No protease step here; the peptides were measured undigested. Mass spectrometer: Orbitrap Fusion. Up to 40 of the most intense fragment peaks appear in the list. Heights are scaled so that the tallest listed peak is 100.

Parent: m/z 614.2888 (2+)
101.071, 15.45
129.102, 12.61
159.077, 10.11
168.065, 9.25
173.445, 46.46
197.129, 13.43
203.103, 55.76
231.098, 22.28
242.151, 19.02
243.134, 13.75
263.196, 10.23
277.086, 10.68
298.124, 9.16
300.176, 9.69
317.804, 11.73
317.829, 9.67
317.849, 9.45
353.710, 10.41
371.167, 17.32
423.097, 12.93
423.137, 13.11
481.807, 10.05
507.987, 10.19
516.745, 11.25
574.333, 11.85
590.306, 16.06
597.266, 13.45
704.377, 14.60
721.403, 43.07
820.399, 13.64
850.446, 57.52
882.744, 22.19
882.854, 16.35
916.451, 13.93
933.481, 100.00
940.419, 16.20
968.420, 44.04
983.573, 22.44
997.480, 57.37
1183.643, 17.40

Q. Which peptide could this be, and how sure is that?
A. TEM(+15.99)EFRSAQI
ID confidence: 99%
Competing matches: -

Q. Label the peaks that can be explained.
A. {"immonium Q": 101.071, "a2": 203.103, "b2": 231.098, "y2-H2O": 242.151, "y2-NH3": 243.134, "y5": 574.333, "y6-NH3": 704.377, "y6": 721.403, "y7": 850.446, "y8-CH4SO": 933.481, "a8": 940.419, "b8": 968.420, "y8": 997.480}